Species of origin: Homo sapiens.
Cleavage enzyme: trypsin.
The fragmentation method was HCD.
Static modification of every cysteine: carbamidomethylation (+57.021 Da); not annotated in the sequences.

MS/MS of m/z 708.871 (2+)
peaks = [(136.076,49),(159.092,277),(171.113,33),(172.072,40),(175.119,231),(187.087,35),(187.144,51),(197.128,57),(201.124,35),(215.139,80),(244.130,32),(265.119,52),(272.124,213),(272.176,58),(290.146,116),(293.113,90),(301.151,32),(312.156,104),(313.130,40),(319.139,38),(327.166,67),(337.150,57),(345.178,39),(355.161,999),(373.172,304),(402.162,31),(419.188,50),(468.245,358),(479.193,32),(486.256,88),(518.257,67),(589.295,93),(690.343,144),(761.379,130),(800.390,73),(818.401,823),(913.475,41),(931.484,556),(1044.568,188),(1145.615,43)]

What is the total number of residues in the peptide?
The peptide has 13 residues.

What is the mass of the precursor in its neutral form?
Subtract 1.00728 from the m/z and multiply the result by 2: 1415.727 Da.

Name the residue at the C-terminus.
Arginine (R)

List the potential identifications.
1. [Carbamyl]-DLTLLGATAVEDR - very high, 99%

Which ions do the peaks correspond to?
{"171.11": "int(LG)", "175.12": "y1", "187.14": "int(LT-CO)", "197.13": "int(LT-H2O)", "215.14": "int(LT)", "244.13": "a2", "272.12": "b2", "290.15": "y2", "301.15": "int(GATA)", "345.18": "a3", "355.16": "b3-H2O", "373.17": "b3", "402.16": "y3-NH3", "419.19": "y3", "468.25": "b4-H2O", "486.26": "b4", "518.26": "y4", "589.30": "y5", "690.34": "y6", "761.38": "y7", "800.39": "y8-H2O", "818.40": "y8", "913.48": "y9-H2O", "931.48": "y9", "1044.57": "y10", "1145.62": "y11"}

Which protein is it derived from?
Phospholipid-transporting ATPase IH (ATP11A, P98196), residues 652 to 664.

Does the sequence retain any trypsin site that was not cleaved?
Zero missed sites.

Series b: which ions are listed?
b2, b3 and b4.